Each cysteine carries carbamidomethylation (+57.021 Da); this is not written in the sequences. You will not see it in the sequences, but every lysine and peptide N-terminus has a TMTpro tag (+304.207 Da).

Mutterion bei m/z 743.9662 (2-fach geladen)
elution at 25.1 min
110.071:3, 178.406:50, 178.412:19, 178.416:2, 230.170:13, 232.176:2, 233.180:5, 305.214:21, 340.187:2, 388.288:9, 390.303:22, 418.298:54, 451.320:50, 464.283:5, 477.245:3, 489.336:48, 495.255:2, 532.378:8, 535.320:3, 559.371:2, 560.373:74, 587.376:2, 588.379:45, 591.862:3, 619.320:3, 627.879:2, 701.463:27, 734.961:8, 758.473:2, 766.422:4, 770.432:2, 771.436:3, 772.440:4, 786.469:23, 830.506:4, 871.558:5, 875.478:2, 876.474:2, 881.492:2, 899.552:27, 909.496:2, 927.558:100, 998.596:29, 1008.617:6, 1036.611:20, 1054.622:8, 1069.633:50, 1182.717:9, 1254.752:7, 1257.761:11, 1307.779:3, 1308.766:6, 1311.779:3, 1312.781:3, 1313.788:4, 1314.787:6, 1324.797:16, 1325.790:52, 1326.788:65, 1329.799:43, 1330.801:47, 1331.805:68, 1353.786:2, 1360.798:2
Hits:
- IAAPELHK | very high, 99%
Modified residues: only the fixed ones
Chemical formula: C56[13C]14H117N13[15N]4O17
Calculated monoisotopic mass: 1485.9164 Da
Precursor mass error: +0.9 ppm
Share of listed intensity explained: 56%
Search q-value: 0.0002
Taxon: Homo sapiens
Observed mass: 1485.918 Da
Peaks accounted for: 451.320 y1, 588.379 y2, 701.463 y3, 830.506 y4, 927.558 y5, 464.283 y5²⁺, 998.596 y6, 1069.633 y7, 535.320 y7²⁺, 418.298 b1, 489.336 b2, 560.373 b3, 786.469 b5, 899.552 b6, 1036.611 b7, 390.303 a1, 532.378 a3, 758.473 a5, 871.558 a6, 1008.617 a7, 734.961 prec-H2O²⁺, 340.187 PEL internal, 477.245 PELH internal, 110.071 imm(H), 305.214 cleaved tag

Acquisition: This one is from Homo sapiens. Experimental condition: strain: HCT116; material: cell lysate; extract: soluble fraction after 48-58 °C heat gradient; multiplexed treatments: water control, O-acetyl-ADP-ribose, ADP-ribose, nicotinamide, NAD, AMP (1 mM each). Proteolytic enzyme: trypsin. Tandem mass spectra were obtained on Orbitrap Fusion Lumos by means of HCD fragmentation.